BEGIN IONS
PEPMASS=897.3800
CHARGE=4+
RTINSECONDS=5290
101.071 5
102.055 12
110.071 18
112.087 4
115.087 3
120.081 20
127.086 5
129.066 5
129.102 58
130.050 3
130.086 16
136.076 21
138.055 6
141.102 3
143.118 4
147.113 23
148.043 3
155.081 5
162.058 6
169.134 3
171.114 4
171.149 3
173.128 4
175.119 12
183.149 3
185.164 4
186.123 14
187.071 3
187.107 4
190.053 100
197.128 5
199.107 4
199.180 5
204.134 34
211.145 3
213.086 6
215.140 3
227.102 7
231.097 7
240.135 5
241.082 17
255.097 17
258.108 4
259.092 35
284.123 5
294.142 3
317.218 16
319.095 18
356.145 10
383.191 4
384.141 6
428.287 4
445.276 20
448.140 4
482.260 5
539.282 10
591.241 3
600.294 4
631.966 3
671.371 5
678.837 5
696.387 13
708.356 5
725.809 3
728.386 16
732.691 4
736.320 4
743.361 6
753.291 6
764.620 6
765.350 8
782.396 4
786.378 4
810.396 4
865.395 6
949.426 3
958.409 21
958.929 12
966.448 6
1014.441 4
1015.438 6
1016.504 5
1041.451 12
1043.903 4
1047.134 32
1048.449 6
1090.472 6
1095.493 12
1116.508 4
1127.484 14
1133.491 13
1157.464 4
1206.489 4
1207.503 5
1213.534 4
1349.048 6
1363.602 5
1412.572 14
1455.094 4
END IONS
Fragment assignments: 147.113 (y1 +K), 204.134 (y2 +G), 317.218 (y3 +L), 445.276 (y5 +GA), 671.371 (y7 +PE), 728.386 (y8 +G), 678.837 (y13++), 743.361 (y14++ +E), 865.395 (y16++ +ED), 1047.134 (y28+++), 190.053 (b1 +[+42.0106]-M[+15.9949]), 319.095 (b2 +E), 448.140 (b3 +E), 129.102 (y1-H2O), 130.086 (y1-NH3), 186.123 (y2-H2O), 187.107 (y2-NH3), 1014.441 (y19-NH3++), 1207.503 (y22-H2O++), 255.097 (b2-CH4SO), 384.141 (b3-CH4SO), 162.058 (a1), 258.108 (int EGA), 284.123 (int GPE), 356.145 (int EEP), 383.191 (int EVGP), 102.055 (imm(E)), 112.087 (imm(R-NH3))
Likeliest peptide: [+42.0106]-M[+15.9949]EEPPVREEEEEEGEEDEERDEVGPEGALGK, 90%
Chemical formula: C145H224N38O66S | Theoretical neutral mass: 3585.5061 Da | Matched intensity: 48% | Bond coverage: 12 of 30 | Protein: RILP-like protein 2 (RILPL2, Q969X0) | Location: 1-31 | Order not fixed by the main ion series: P4-E15, E16-D17, E19-V23, P25-E26, G27-A28

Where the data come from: Sample: Homo sapiens. Experimental condition: material: peripheral blood mononuclear cells; treatment: inflammatory stimulation plus dexamethasone; extract: cytoplasmic proteins. Proteolytic enzyme: trypsin. For these spectra the fragmentation method was HCD.